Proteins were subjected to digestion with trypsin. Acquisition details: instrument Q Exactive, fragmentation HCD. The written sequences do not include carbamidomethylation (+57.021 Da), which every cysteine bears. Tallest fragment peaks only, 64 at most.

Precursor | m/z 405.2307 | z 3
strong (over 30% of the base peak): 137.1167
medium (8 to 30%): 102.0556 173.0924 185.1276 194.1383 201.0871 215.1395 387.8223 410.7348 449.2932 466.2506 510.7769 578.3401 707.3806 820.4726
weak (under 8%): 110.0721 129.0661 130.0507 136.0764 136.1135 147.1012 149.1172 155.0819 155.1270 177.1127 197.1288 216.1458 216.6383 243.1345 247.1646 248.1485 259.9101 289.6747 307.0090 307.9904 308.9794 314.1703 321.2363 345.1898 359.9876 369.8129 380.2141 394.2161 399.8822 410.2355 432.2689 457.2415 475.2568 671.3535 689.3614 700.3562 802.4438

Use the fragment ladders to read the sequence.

In neutral form, the 3+ precursor at m/z 405.2307 has a mass of 1212.670 Da.

y series, C-terminal end first, starting from the mass of water plus a proton (19.018):
y1 185.1276: +166.1098 = R(+10.01)
y2 321.2363: +136.1087 = K(+8.01)
y3 449.2932: +128.0569 = Q
y4 578.3401: +129.0469 = E
y5 707.3806: +129.0405 = E
y6 820.4726: +113.0920 = L/I
Remaining mass between the last y ion and MH+: 393.20 = an open gap

b series | from N-terminus | start H+ (1.007):
b(n) 194.1383: +193.1310 = an open gap
b(n) 394.2161: +200.0778 = a gap (could be A + E, in either order)

These singly charged ions give only part of the sequence: {193.1310}{200.0778}LEEQK(+8.01)R(+10.01). L is written for L/I.

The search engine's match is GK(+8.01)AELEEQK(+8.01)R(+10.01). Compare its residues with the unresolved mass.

Gap 193.1310 -> GK(+8.01) (193.131)
Gap 200.0778 -> AE (200.080)
Calculated mass 1212.667 Da; observed 1212.670 Da.

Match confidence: near certain
Assigned peaks:
102.0556 → imm E
173.0924 → int(AE-CO)
177.1127 → b2-NH3
185.1276 → y1
194.1383 → b2
201.0871 → int(AE)
215.1395 → int(EL-CO)
216.6383 → y3-NH3^2
243.1345 → int(EL)
247.1646 → b3-H2O
248.1485 → b3-NH3
289.6747 → y4^2
314.1703 → int(AEL)
321.2363 → y2
345.1898 → y5-H2O^2
394.2161 → b4
410.7348 → y6^2
432.2689 → y3-NH3
449.2932 → y3
466.2506 → y7-H2O^2
475.2568 → y7^2
510.7769 → y8^2
578.3401 → y4
689.3614 → y5-H2O
707.3806 → y5
802.4438 → y6-H2O
820.4726 → y6